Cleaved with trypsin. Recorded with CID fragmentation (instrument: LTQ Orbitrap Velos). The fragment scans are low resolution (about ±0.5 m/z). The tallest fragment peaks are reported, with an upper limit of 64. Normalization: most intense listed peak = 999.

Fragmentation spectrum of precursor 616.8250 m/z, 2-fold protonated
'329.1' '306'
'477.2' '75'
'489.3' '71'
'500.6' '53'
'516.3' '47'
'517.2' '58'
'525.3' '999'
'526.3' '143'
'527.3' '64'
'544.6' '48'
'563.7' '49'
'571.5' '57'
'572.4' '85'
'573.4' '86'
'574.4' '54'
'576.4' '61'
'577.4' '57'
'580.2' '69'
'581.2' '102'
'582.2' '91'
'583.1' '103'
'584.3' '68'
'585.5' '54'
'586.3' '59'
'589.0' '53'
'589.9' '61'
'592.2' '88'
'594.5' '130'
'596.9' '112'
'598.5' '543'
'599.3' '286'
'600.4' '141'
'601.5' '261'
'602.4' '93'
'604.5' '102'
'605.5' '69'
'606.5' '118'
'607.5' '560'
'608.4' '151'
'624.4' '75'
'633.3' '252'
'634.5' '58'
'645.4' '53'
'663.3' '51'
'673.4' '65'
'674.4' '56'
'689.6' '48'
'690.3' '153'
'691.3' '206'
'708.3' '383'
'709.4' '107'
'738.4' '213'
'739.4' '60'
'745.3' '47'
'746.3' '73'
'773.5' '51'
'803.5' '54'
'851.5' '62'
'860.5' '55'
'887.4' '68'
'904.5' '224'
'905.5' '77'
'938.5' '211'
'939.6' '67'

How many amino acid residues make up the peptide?
Number of residues: 11.

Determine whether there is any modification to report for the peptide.
No modifications to list.

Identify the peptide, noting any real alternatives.
MYSLNVPVPGR [confident, 99%]

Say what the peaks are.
[(329.1, "y3+"), (477.2, "b4-H2O+"), (525.3, "y5+"), (526.3, "y5+ isotope"), (592.2, "b5-NH3+"), (607.5, "parent-H2O++"), (624.4, "y6+"), (690.3, "b6-H2O+"), (691.3, "b6-NH3+"), (708.3, "b6+"), (709.4, "b6+ isotope"), (738.4, "y7+"), (739.4, "y7+ isotope"), (851.5, "y8+"), (887.4, "b8-NH3+"), (904.5, "b8+"), (905.5, "b8+ isotope"), (938.5, "y9+"), (939.6, "y9+ isotope")]

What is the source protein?
2'-5' RNA ligase family protein (FQA18_12760, A0A6C0UQ35), residues 1 to 11; the same sequence is also encoded elsewhere (other genes: 1).

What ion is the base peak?
At m/z 525.3 the ion is y5+, which denotes the last 5 residues (PVPGR), charge 1+.

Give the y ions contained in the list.
y3, y5, y6, y7, y8 and y9.

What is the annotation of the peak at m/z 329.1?
The ion at m/z 329.1 is y3+, corresponding to the last 3 residues (PGR), charge 1+.